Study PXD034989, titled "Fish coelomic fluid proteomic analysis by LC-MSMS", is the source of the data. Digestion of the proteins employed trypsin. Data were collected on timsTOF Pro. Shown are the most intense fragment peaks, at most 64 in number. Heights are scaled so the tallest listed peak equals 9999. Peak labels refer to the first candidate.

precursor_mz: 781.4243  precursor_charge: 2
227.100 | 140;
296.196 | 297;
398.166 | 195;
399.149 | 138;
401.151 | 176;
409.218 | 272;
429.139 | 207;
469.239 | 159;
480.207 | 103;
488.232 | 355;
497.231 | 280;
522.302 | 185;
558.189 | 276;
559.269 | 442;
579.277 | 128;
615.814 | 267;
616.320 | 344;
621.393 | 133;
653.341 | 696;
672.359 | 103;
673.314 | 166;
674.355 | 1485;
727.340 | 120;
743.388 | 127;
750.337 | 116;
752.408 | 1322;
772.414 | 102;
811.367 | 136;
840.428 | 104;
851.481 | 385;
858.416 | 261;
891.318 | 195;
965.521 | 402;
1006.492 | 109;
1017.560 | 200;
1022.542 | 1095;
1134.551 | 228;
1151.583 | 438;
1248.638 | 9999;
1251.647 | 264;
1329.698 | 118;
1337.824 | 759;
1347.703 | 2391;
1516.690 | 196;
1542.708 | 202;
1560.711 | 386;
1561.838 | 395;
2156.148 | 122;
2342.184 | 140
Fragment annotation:
409.218 → y3 +SFR
522.302 → y4 +L
653.341 → y5 +M
752.408 → y6 +V
851.481 → y7 +V
965.521 → y8 +N
1022.542 → y9 +G
1151.583 → y10 +E
1248.638 → y11 +P
1347.703 → y12 +V
674.355 → y12++
1134.551 → y10-NH3
615.814 → y11-H2O++
1329.698 → y12-H2O
296.196 → b3-H2O
772.414 → precursor-H2O++
1561.838 → precursor
227.100 → internal PE
398.166 → internal PEGN
497.231 → internal PEGNV
616.320 → y11-H2O++ isotope
Assignment: ITVPEGNVVMLSFR (99%)
Formula: C70H116N18O20S | Precursor error: +0.4 ppm | Share of listed intensity explained: 78% | Measured neutral mass: 1560.834 Da